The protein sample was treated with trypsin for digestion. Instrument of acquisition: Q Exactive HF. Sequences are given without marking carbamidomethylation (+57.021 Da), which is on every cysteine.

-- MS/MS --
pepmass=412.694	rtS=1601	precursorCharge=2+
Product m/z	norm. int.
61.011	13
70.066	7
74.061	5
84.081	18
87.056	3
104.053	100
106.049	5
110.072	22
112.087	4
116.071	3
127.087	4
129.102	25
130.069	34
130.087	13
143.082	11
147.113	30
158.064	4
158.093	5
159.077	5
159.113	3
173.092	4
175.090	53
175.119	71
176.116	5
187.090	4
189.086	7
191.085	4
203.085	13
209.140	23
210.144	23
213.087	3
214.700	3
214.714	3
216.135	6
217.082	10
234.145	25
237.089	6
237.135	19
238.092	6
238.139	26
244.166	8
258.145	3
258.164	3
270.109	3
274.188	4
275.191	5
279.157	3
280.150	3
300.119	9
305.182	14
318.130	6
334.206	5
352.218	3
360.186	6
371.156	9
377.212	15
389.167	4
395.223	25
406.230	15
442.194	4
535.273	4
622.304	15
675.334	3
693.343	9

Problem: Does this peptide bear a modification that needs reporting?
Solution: No reportable modification.

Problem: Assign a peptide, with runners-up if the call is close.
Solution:
1. MASETASK: very strong, 99%

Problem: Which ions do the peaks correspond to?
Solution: 104.053 = immonium M | 175.090 = a2 | 147.113 = y1 | 234.145 = y2 | 129.102 = y1-H2O | 84.081 = immonium K-NH3 | 406.230 = y4 | 622.304 = y6 | 305.182 = y3 | 130.087 = y1-NH3 | 203.085 = b2 | 300.119 = int. SET-H2O | 693.343 = y7 | 216.135 = y2-H2O | 318.130 = int. SET | 74.061 = immonium T | 535.273 = y5 | 389.167 = int. ASET | 675.334 = y7-H2O

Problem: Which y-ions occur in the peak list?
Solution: y1, y2, y3, y4, y5, y6 and y7.

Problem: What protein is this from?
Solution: Small ribosomal subunit protein uS11 (rpsK, P66356), residues 65 to 72.